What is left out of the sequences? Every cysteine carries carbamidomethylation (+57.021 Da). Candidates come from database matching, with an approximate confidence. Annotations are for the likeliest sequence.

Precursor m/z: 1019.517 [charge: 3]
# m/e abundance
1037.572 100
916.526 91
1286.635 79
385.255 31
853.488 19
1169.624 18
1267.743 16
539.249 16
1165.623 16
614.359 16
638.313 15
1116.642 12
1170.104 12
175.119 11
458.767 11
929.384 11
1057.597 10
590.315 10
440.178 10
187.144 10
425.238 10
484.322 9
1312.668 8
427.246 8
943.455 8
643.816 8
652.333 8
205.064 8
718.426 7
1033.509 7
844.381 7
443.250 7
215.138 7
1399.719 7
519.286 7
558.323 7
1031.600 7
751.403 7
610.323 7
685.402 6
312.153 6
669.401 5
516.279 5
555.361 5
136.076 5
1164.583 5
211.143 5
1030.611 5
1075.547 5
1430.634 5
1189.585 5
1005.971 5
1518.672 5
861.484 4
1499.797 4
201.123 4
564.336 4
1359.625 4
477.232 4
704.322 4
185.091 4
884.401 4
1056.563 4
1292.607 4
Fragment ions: y1 +R (175.119), y5 (614.359), y6 +A (685.402), y8 +PA (853.488), y8++ (427.246), y10 +PS (1037.572), y10++ (519.286), y12 +GA (1165.623), y13 +M[+15.9949] (1312.668), b4 (443.250), b5 +F (590.315), b13 (1518.672), b3-H2O (312.153), b4-H2O (425.238), a2 (215.138)
Interpretation: EISLFPM[+15.9949]NQQAQDLLM[+15.9949]GAPSPAAPTQLR
Estimated confidence: 0.90
Elemental formula: C132H214N36O43S2
Bonds covered: 10 of 27
Residues the ladder does not order: E1-L4, P6-D13, G17-A18, P19-S20, P21-A22, P24-L27

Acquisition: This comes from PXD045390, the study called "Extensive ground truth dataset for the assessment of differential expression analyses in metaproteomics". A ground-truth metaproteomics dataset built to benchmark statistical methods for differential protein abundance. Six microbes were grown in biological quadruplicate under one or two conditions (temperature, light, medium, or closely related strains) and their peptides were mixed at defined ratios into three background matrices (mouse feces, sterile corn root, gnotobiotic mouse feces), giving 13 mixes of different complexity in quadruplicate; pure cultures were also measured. Proteins were digested with trypsin. Instrument = Orbitrap Exploris 480; fragmentation = HCD.